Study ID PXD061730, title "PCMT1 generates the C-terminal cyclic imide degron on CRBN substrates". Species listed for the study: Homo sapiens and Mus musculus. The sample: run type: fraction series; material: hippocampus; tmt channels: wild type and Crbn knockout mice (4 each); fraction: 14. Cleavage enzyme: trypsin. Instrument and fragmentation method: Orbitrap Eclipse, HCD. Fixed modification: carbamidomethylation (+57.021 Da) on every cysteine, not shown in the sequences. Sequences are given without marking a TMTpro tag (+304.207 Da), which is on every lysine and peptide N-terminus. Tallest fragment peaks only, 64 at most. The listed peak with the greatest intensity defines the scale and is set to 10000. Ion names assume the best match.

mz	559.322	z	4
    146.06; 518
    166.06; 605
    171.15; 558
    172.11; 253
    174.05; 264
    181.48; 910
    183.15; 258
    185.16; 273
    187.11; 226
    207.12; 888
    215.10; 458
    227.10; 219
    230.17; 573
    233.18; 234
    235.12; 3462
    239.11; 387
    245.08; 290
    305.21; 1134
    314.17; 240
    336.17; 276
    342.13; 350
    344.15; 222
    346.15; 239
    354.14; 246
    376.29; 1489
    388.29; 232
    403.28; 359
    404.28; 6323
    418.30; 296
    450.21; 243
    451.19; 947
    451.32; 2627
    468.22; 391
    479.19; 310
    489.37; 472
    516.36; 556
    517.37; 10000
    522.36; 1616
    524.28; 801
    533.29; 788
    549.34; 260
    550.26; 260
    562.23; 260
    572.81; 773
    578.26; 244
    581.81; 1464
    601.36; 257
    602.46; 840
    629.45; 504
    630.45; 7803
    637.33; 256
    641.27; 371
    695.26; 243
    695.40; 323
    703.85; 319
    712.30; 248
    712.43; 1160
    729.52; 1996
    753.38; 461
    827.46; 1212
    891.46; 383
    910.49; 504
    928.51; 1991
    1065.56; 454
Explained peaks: 451.32 -> y1, 522.36 -> y2, 712.43 -> y3, 827.46 -> y4, 928.51 -> y5, 1065.56 -> y6, 533.29 -> y6 2+, 581.81 -> y7 2+, 703.85 -> y9 2+, 753.38 -> y10 2+, 404.28 -> b1, 517.37 -> b2, 630.45 -> b3, 729.52 -> b4, 695.40 -> y3-NH3, 910.49 -> y5-H2O, 524.28 -> y6-H2O 2+, 572.81 -> y7-H2O 2+, 637.33 -> y8-H2O 2+, 376.29 -> a1, 489.37 -> a2, 602.46 -> a3, 187.11 -> int. VD-CO, 207.12 -> int. PH-CO, 215.10 -> int. VD, 227.10 -> int. EP, 235.12 -> int. PH, 239.11 -> int. HT, 245.08 -> int. DE, 314.17 -> int. VVD, 336.17 -> int. PHT, 342.13 -> int. DEP, 344.15 -> int. VDE, 354.14 -> int. HTD, 451.19 -> int. PHTD, 479.19 -> int. DEPH, 641.27 -> int. PHTDW(+3.99), 305.21 -> tag ion
First choice: VLLVVDEPHTDW(+3.99)AK
Match probability: 90%
Other contenders: none in contention
PTMs: oxidation to kynurenine on W12 | Backbone bonds with an ion: 12 of 13 | Source protein: Synapsin-2 (Syn2, Q64332) | Species: Mus musculus | Precursor neutral mass: 2233.259 Da